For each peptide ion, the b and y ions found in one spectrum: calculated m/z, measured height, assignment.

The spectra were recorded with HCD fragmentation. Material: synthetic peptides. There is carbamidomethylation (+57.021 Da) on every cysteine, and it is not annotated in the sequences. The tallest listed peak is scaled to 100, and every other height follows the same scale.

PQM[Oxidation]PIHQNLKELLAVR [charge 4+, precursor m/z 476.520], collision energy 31
175.119=23.3 "y1"
226.119=26.2 "b2"
229.658=5.7 "y4²⁺"
274.187=17.5 "y2"
286.200=1.3 "y5²⁺"
345.224=100.0 "y3"
360.679=7.2 "b6²⁺"
373.154=23.5 "b3"
414.769=5.6 "y7²⁺"
424.708=7.6 "b7²⁺"
440.930=4.9 "y11³⁺"
444.896=8.0 "b11³⁺"
458.309=98.1 "y4"
470.207=2.1 "b4"
481.729=33.6 "b8²⁺"
482.590=8.8 "b12³⁺"
528.332=1.8 "y9²⁺"
538.271=15.2 "b9²⁺"
559.987=5.8 "y14³⁺"
571.393=60.1 "y5"
583.291=7.2 "b5"
592.362=7.0 "y10²⁺"
602.319=7.6 "b10²⁺"
660.891=28.3 "y11²⁺"
666.840=8.1 "b11²⁺"
700.435=57.2 "y6"
717.433=5.2 "y12²⁺"
720.350=6.3 "b6"
723.382=4.4 "b12²⁺"
765.959=17.0 "y13²⁺"
828.530=17.1 "y7"
941.614=2.0 "y8"
1055.657=5.1 "y9"

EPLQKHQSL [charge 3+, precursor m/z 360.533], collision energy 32
110.071=92.4 "imm. H"
132.102=100.0 "y1"
219.134=49.6 "y2"
370.706=32.5 "y6²⁺"
427.248=31.2 "y7²⁺"
484.251=39.8 "y4"
612.346=28.9 "y5"
740.405=26.7 "y6"

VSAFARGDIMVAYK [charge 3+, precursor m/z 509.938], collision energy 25
147.113=4.1 "y1"
187.108=11.0 "b2"
258.145=0.9 "b3"
310.176=2.4 "y2"
381.213=2.5 "y3"
402.704=0.4 "b8²⁺"
459.246=0.3 "b9²⁺"
480.282=1.8 "y4"
524.766=0.8 "b10²⁺"
562.300=5.0 "y10²⁺"
574.300=0.5 "b11²⁺"
609.819=0.4 "b12²⁺"
611.322=1.6 "y5"
635.834=17.7 "y11²⁺"
671.353=69.7 "y12²⁺"
689.373=0.9 "b7"
714.869=100.0 "y13²⁺"
724.406=1.2 "y6"
804.400=0.8 "b8"
896.455=0.5 "y8"
917.484=0.5 "b9"
1048.524=1.4 "b10"

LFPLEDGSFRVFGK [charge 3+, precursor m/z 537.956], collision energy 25
147.113=0.1 "y1"
204.134=0.3 "y2"
261.160=10.8 "b2"
351.203=0.2 "y3"
449.251=1.2 "y8²⁺"
450.271=0.2 "y4"
506.764=0.6 "y9²⁺"
571.285=4.5 "y10²⁺"
606.372=0.2 "y5"
627.828=5.1 "y11²⁺"
676.354=100.0 "y12²⁺"
749.888=1.5 "y13²⁺"
897.494=2.0 "y8"
1012.521=0.7 "y9"
1141.564=1.3 "y10"

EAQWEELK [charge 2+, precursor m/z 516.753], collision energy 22
147.113=17.5 "y1"
201.087=7.1 "b2"
260.197=18.4 "y2"
329.146=5.7 "b3"
352.684=2.1 "y5²⁺"
389.239=29.3 "y3"
416.714=27.9 "y6²⁺"
515.225=1.8 "b4"
518.282=58.6 "y4"
644.267=0.5 "b5"
704.361=100.0 "y5"
773.310=0.7 "b6"
832.420=19.9 "y6"
886.394=1.4 "b7"
903.457=2.6 "y7"

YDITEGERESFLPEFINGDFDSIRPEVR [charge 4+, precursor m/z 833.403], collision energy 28
175.119=7.9 "y1"
274.187=10.8 "y2"
392.182=3.2 "b3"
428.754=7.1 "y7²⁺"
493.229=2.6 "b4"
500.283=5.8 "y4"
559.801=7.4 "y9²⁺"
590.759=4.4 "b10²⁺"
617.315=3.1 "y10²⁺"
630.983=71.2 "y16³⁺"
645.826=9.4 "y11²⁺"
664.294=8.6 "b11²⁺"
668.678=4.9 "y17³⁺"
702.847=25.6 "y12²⁺"
720.836=6.5 "b12²⁺"
759.389=28.0 "y13²⁺"
832.923=31.5 "y14²⁺"
897.444=11.4 "y15²⁺"
903.780=7.7 "y23³⁺"
945.971=100.0 "y16²⁺"
980.477=6.8 "y25³⁺"
1002.513=5.4 "y17²⁺"
1019.809=18.5 "b26³⁺"
1327.580=16.3 "b11"
1440.664=22.4 "b12"

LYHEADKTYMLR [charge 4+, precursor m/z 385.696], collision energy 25
175.119=6.0 "y1"
207.610=1.3 "b3²⁺"
288.203=12.3 "y2"
291.657=3.1 "y4²⁺"
333.176=3.3 "y8³⁺"
342.181=4.2 "y5²⁺"
406.228=4.0 "y6²⁺"
419.243=25.2 "y3"
421.877=31.6 "y10³⁺"
463.742=3.2 "y7²⁺"
476.231=100.0 "y11³⁺"
499.260=6.6 "y8²⁺"
561.267=0.6 "b9²⁺"
563.782=27.1 "y9²⁺"
582.307=28.0 "y4"
614.293=0.7 "b5"
632.311=10.8 "y10²⁺"
683.354=16.2 "y5"
729.320=0.5 "b6"
811.449=0.7 "y6"
926.476=0.7 "y7"
997.514=0.5 "y8"

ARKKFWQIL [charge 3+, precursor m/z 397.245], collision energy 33
132.102=100.0 "y1"
228.146=11.3 "b2"
245.186=4.1 "y2"
356.240=10.8 "b3"
409.245=27.4 "b6²⁺"
473.275=61.6 "b7²⁺"
484.335=10.7 "b4"
529.817=11.1 "b8²⁺"
631.404=12.0 "b5"
817.483=8.9 "b6"
945.542=10.8 "b7"

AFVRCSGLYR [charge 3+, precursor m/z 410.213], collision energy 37
175.119=61.8 "y1"
219.113=11.9 "b2"
338.182=22.0 "y2"
378.179=0.9 "y6²⁺"
451.266=10.2 "y3"
456.229=23.1 "y7²⁺"
474.282=1.4 "b4"
505.764=100.0 "y8²⁺"
508.288=19.5 "y4"
579.298=38.7 "y9²⁺"
595.320=21.2 "y5"
755.350=42.4 "y6"
778.366=3.0 "b7"

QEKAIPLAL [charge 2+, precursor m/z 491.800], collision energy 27
132.102=61.7 "y1"
203.139=100.0 "y2"
258.108=5.4 "b2"
316.223=2.6 "y3"
334.192=34.9 "b6²⁺"
386.203=1.3 "b3"
390.734=25.8 "b7²⁺"
413.276=45.5 "y4"
426.253=37.4 "b8²⁺"
457.241=8.3 "b4"
526.360=0.8 "y5"
570.325=43.2 "b5"
667.377=14.3 "b6"
725.492=5.0 "y7"
780.461=56.1 "b7"
851.499=36.1 "b8"
854.535=1.8 "y8"

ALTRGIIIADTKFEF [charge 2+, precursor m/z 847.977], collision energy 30
166.086=5.3 "y1"
185.128=3.8 "b2"
295.129=1.7 "y2"
363.237=3.3 "b7²⁺"
419.779=2.6 "b8²⁺"
442.197=6.5 "y3"
455.298=2.2 "b9²⁺"
512.811=4.2 "b10²⁺"
563.335=5.5 "b11²⁺"
570.292=12.5 "y4"
612.383=13.4 "b6"
627.382=5.8 "b12²⁺"
671.340=19.9 "y5"
700.917=81.3 "b13²⁺"
725.467=37.6 "b7"
755.917=2.2 "y13²⁺"
765.438=76.0 "b14²⁺"
786.367=5.3 "y6"
838.551=49.8 "b8"
857.404=4.9 "y7"
909.588=37.3 "b9"
970.488=4.8 "y8"
1024.615=100.0 "b10"
1083.572=2.4 "y9"
1125.663=61.5 "b11"
1253.758=27.2 "b12"

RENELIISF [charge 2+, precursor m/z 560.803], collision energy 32
166.086=42.9 "y1"
253.118=51.9 "y2"
378.206=3.1 "b6²⁺"
529.237=17.5 "b4"
642.321=40.9 "b5"
755.405=100.0 "b6"
868.489=45.8 "b7"
955.521=10.4 "b8"

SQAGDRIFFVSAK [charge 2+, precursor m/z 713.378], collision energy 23
147.113=52.9 "y1"
216.098=32.4 "b2"
218.150=35.7 "y2"
287.135=7.5 "b3"
305.182=100.0 "y3"
404.250=22.6 "y4"
459.183=19.2 "b5"
484.290=8.6 "y8²⁺"
511.756=20.0 "b9²⁺"
551.319=22.0 "y5"
561.291=15.9 "b10²⁺"
604.807=21.5 "b11²⁺"
605.833=16.0 "y11²⁺"
669.862=6.7 "y12²⁺"
698.387=34.8 "y6"
728.369=8.3 "b7"
875.437=28.2 "b8"
967.572=20.7 "y8"
1022.505=40.1 "b9"
1121.574=78.6 "b10"
1208.606=34.7 "b11"
1210.658=15.3 "y11"
1279.643=80.5 "b12"

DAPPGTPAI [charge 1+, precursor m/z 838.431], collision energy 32
187.071=0.9 "b2"
203.139=1.5 "y2"
284.124=4.1 "b3"
300.192=26.4 "y3"
381.177=0.9 "b4"
401.239=2.9 "y4"
438.198=1.0 "b5"
539.246=16.5 "b6"
555.314=10.1 "y6"
636.299=0.7 "b7"
652.366=100.0 "y7"
707.336=0.6 "b8"
723.404=0.3 "y8"